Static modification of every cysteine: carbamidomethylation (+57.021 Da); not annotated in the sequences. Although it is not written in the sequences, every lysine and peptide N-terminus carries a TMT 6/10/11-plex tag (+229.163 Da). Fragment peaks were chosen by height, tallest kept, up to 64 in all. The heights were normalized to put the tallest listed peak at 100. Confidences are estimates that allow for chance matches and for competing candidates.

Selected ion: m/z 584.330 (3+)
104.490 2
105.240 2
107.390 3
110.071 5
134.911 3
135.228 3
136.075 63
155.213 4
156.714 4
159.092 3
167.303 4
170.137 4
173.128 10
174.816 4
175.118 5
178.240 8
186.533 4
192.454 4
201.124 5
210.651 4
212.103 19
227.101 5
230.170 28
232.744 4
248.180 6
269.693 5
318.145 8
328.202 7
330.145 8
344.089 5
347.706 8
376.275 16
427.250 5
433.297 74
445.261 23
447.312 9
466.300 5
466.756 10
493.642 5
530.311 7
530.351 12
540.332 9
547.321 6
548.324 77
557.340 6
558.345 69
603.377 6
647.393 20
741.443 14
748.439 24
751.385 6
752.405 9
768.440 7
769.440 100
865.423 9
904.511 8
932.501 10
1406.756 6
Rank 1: AGSLPNYATVN(deam)GK (99%)
Mods: deamidation on N11
Molecular formula: C72[13C]8H129N17[15N]2O24
Share of listed intensity explained: 74%
Bond coverage: 9 of 12
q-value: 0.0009
Taxon: Felis catus
Precursor neutral mass: 1749.968 Da
Assignments:
  769.440 b6
  548.324 y3
  433.297 y2
  558.345 b4
  136.075 imm Y
  230.170 cleaved tag
  748.439 y5
  445.261 b3
  647.393 y4
  212.103 int(PN)
  376.275 y1
  741.443 a6
  530.351 a4
  173.128 int(SL-CO)
  932.501 b7
  540.332 b4-H2O
  904.511 a7
  530.311 y3-H2O
  427.250 b3-H2O
  201.124 int(SL)

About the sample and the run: The sample was prepared from Felis catus. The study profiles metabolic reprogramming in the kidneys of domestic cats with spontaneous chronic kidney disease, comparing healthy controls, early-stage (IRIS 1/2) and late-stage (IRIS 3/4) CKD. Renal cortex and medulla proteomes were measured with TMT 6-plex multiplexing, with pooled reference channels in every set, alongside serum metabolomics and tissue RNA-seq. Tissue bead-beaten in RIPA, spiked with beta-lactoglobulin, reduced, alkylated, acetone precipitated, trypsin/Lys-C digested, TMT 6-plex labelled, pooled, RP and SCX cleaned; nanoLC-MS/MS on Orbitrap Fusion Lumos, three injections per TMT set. Sample details: material: kidney medulla. Digestion of the proteins employed trypsin. Source instrument: Orbitrap Fusion Lumos.